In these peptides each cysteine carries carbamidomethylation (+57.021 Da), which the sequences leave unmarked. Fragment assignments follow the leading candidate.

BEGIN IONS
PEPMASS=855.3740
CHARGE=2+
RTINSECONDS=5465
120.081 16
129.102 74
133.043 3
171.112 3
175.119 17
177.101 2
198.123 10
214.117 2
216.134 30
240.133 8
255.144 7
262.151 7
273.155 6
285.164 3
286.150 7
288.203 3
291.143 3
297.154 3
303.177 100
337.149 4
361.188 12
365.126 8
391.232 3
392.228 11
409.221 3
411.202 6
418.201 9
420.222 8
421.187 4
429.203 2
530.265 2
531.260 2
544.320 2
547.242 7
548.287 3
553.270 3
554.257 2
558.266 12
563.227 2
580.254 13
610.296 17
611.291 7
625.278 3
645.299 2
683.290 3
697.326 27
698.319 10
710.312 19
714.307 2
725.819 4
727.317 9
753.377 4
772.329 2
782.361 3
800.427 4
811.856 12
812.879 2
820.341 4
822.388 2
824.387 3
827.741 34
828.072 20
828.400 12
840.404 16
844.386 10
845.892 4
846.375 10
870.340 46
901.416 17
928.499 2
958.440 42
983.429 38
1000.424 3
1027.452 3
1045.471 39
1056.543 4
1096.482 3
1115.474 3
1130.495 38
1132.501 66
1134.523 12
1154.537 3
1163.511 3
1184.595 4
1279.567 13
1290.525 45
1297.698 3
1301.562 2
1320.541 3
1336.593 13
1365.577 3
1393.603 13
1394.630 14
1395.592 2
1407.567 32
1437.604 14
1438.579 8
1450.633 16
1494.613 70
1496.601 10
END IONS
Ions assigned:
ion	m/z
y1	175.12
y2	303.18
y3	418.20
y4	547.24
y5	710.31
y6	870.34
y7	983.43
y8	1130.50
y9	1290.53
y10	1437.60
y11	1494.61
y12(2+)	811.86
b2	216.13
b3	273.16
b4	420.22
b5	580.25
b6	727.32
b7	840.40
b8	1000.42
b9	1163.51
b11	1407.57
y2-NH3	286.15
b2-H2O	198.12
b3-H2O	255.14
b5-NH3	563.23
b7-H2O	822.39
a4	392.23
precursor-H2O(2+)	846.38
internal GFC	365.13
internal CFL	421.19
Imm-F	120.08
Imm-C(cam)	133.04
Interpretation: SKGFCFLCYEDQR
Estimated probability: 0.99
Mods: only the fixed ones
Elemental formula: C74H108N20O23S2
Theoretical neutral mass: 1708.7338 Da
Precursor error: -0.2 ppm
Backbone bonds with an ion: 12 of 12
Protein match: RNA-binding motif protein, X-linked 2 (RBMX2, Q9Y388)
Protein positions: 76-88
Protein's organism: Homo sapiens
Residues the ladder does not order: none

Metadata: Derived from Homo sapiens. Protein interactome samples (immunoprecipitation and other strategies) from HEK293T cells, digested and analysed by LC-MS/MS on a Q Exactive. Sample details: strain: HEK293T; material: cells. Proteins were digested with trypsin. Fragmentation = HCD.